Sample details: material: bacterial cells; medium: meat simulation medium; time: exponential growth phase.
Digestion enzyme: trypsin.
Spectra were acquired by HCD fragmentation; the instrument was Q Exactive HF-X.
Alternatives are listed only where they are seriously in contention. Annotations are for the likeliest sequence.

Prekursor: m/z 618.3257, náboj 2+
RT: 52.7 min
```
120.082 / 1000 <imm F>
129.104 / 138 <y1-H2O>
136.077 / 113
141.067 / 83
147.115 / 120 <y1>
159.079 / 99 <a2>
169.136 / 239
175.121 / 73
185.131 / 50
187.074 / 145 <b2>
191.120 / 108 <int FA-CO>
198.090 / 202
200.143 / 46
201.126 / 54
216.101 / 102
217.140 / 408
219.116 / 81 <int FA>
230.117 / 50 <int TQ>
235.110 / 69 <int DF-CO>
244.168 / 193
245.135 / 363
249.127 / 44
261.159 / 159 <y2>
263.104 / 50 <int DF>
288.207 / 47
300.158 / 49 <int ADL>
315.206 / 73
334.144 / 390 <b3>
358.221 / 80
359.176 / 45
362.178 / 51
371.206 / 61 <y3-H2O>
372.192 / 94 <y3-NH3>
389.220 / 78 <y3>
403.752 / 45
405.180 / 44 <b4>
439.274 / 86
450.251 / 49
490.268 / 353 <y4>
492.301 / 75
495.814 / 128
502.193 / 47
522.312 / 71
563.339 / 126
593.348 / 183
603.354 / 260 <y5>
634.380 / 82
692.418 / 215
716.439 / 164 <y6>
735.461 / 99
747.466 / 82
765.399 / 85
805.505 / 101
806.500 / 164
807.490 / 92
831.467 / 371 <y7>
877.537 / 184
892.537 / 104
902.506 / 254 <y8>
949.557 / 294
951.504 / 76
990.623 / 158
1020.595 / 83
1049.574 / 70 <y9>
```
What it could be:
* ADFADLLTQNK, probability 99%
Mods: none | Molecular formula: C54H86N14O19 | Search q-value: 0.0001 | Species: Leuconostoc gasicomitatum | Order not fixed by the main ion series: A1-D2
Likely interfering peptide: GSAAGSLVAYALR (2+), giving y1 175.121, b3 216.101, y2 288.207, y4 522.312, y5 593.348, y6 692.418, y7 805.505, y8 892.537, y9 949.557, y10 1020.595